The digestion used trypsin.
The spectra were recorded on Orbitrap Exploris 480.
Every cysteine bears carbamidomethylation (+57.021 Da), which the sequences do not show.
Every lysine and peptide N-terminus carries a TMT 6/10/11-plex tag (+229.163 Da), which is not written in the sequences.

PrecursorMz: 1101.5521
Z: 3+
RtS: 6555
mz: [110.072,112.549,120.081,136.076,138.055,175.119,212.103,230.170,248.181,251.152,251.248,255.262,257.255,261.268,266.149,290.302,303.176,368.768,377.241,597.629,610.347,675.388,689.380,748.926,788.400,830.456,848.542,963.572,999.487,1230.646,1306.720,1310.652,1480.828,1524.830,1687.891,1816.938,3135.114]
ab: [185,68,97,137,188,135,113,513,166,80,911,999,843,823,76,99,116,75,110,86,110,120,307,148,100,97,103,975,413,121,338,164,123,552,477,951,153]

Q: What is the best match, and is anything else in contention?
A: FNKDQQSAFYEILNM(+15.99)PNLNEEQR - high

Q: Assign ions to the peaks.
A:
* 120.081 = immonium F
* 136.076 = immonium Y
* 175.119 = y1
* 212.103 = int PN
* 230.170 = whole tag
* 303.176 = y2
* 377.241 = b1
* 610.347 = b6 2+
* 689.380 = b8 2+
* 788.400 = y6
* 848.542 = b3
* 963.572 = b4
* 999.487 = y8
* 1306.720 = b7
* 1524.830 = b9
* 1687.891 = b10
* 1816.938 = b11

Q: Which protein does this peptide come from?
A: Immunoglobulin G-binding protein A (spa, P38507, Staphylococcus aureus), residues 100 to 122.

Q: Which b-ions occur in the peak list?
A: b1, b3, b4, b6, b7, b8, b9, b10 and b11.

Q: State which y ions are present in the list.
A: y1, y2, y6 and y8.

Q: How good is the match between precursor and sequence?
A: Error -3.0 ppm vs. calculated m/z 1101.5554.